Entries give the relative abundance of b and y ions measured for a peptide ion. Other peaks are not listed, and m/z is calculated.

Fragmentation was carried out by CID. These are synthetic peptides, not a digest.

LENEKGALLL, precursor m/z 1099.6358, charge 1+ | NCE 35
1. 968.541 : 100.0 (b9)
2. 855.457 : 52.7 (b8)
3. 742.373 : 14.7 (b7)
4. 614.314 : 11.8 (b5)
5. 614.424 : 11.8 (y6)
6. 857.509 : 6.6 (y8)
7. 986.552 : 5.2 (y9)
8. 671.336 : 5.2 (b6)
9. 486.219 : 4.6 (b4)
10. 486.329 : 4.6 (y5)
11. 743.466 : 2.5 (y7)
12. 357.177 : 0.5 (b3)
13. 358.270 : 0.3 (y3)
14. 429.307 : 0.3 (y4)

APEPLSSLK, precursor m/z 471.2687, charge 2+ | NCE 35
1. 435.750 : 100.0 (y8(2+))
2. 644.398 : 76.9 (y6)
3. 773.440 : 30.8 (y7)
4. 298.140 : 21.7 (b3)
5. 434.261 : 12.1 (y4)
6. 169.097 : 12.0 (b2)
7. 347.229 : 5.0 (y3)
8. 547.345 : 3.0 (y5)
9. 870.493 : 2.7 (y8)
10. 795.425 : 2.2 (b8)
11. 260.197 : 1.6 (y2)
12. 508.277 : 1.4 (b5)
13. 147.113 : 1.3 (y1)
14. 387.224 : 1.1 (y7(2+))
15. 274.176 : 1.1 (y5(2+))
16. 595.309 : 0.6 (b6)
17. 322.703 : 0.6 (y6(2+))
18. 682.341 : 0.4 (b7)
19. 395.193 : 0.3 (b4)
20. 217.634 : 0.1 (y4(2+))

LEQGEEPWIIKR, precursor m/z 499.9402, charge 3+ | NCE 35
1. 628.343 : 100.0 (y10(2+))
2. 564.314 : 23.4 (y9(2+))
3. 243.134 : 17.5 (b2)
4. 406.761 : 8.0 (y6(2+))
5. 692.865 : 7.5 (y11(2+))
6. 471.282 : 6.4 (y7(2+))
7. 371.193 : 6.0 (b3)
8. 686.299 : 4.0 (b6)
9. 535.803 : 3.0 (y8(2+))
10. 529.382 : 2.4 (y4)
11. 416.298 : 2.4 (y3)
12. 812.514 : 1.7 (y6)
13. 152.111 : 1.2 (y2(2+))
14. 175.119 : 1.0 (y1)
15. 557.257 : 1.0 (b5)
16. 428.214 : 0.7 (b4)
17. 358.234 : 0.7 (y5(2+))
18. 303.214 : 0.7 (y2)
19. 969.431 : 0.5 (b8)
20. 941.557 : 0.4 (y7)
21. 783.352 : 0.3 (b7)
22. 265.195 : 0.3 (y4(2+))
23. 208.653 : 0.3 (y3(2+))
24. 715.461 : 0.3 (y5)
25. 1082.515 : 0.2 (b9)
26. 1195.599 : 0.1 (b10)
27. 1127.621 : 0.1 (y9)
28. 1070.599 : 0.1 (y8)